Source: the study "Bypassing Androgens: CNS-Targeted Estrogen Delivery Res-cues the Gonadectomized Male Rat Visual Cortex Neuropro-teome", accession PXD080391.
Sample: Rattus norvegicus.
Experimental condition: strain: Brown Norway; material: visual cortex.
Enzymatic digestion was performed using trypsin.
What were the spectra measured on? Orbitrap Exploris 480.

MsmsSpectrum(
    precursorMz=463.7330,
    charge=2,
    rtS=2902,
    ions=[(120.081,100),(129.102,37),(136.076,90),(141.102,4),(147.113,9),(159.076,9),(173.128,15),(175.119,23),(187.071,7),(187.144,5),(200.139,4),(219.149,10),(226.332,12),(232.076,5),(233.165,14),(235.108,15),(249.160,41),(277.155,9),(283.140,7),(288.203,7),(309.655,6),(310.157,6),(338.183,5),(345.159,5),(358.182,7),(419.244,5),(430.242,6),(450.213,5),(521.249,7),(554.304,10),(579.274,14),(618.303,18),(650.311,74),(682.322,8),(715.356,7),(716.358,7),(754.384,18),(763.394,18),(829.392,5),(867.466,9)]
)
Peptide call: YLAC(cam)LMR (prob. 0.99)
Modifications: carbamidomethylation on C4 | Chemical formula: C40H67N11O10S2 | Mass error: +0.1 ppm | Protein: NADH dehydrogenase [ubiquinone] 1 beta subcomplex subunit 9 (Ndufb9, B5DER0) | Taxon: Rattus norvegicus | Observed mass: 925.451 Da
Annotation: y1 (175.119), y3 (419.244), y4 (579.274), y5 (650.311), y6 (763.394), b2 (277.155), a2 (249.160), int(AC(cam)) (232.076), int(LAC(cam)) (345.159), imm(Y) (136.076)
Another precursor seems to contribute: FKLPGQPPASMGR, 3+, precursor 462.58. Ions: y4 (450.213), y5 (521.249), y6 (618.303), y7 (715.356)